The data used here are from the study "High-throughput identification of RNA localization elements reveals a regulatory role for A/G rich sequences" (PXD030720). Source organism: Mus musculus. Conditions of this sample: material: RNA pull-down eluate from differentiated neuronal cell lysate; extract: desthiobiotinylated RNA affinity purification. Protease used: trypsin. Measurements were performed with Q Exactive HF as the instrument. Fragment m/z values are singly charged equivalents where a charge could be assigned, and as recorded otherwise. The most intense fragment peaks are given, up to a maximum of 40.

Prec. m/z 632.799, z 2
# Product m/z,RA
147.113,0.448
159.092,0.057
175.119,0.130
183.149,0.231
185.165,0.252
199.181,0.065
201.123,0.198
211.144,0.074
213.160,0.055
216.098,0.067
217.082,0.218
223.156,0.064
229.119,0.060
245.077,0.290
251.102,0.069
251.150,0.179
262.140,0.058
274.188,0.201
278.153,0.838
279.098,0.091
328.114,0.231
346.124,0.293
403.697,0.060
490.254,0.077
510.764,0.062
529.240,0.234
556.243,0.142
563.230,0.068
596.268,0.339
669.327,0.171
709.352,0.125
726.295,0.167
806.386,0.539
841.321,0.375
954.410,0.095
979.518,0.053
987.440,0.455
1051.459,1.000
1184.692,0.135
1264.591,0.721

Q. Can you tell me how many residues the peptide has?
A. Residue count: 10.

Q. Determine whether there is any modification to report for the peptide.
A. No reportable modification.

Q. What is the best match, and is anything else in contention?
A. DETIHIYDMK - 99%

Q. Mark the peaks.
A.
- y2, 278.153
- parent, 1264.591
- y6, 806.386
- b8, 987.440
- y1, 147.113
- b5, 596.268
- b3, 346.124
- b2, 245.077
- internal HIYD, 529.240
- b3-H2O, 328.114
- a2, 217.082
- internal IH, 251.150
- y5, 669.327
- y4, 556.243
- b6, 709.352
- internal YD, 279.098
- internal YD-CO, 251.102
- internal IH-CO, 223.156
- y8^2, 510.764
- y6^2, 403.697

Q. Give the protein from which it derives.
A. p21-activated protein kinase-interacting protein 1 (Pak1ip1, Q9DCE5), residues 61 to 70.

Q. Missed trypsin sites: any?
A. The peptide contains none.